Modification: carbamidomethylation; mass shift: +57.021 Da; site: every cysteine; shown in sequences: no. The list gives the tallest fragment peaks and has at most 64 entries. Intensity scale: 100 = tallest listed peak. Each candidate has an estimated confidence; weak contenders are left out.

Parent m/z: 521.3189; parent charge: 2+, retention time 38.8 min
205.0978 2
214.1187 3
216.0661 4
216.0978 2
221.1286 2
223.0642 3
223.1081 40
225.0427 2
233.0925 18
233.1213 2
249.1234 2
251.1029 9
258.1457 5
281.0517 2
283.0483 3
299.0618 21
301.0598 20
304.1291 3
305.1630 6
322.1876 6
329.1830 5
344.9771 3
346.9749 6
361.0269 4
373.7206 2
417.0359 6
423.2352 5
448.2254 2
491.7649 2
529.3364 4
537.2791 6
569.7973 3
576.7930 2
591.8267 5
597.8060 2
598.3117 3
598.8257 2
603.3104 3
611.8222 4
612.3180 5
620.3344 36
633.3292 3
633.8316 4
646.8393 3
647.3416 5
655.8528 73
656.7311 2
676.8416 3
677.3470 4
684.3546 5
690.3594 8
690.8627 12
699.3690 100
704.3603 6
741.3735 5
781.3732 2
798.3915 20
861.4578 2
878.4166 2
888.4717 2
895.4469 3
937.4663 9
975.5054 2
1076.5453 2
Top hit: none found
Neutral mass: 1040.623 Da

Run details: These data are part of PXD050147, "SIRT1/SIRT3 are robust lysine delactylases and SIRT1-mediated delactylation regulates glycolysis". Organism: Homo sapiens. The sample: strain: HepG2; material: cells; health: hepatoblastoma; genotype: SIRT1 knockout; extract: lysine lactylation peptide enrichment (pan anti-Kla). Enzyme: trypsin. For these measurements the instrument was Q Exactive HF and fragmentation was done by HCD.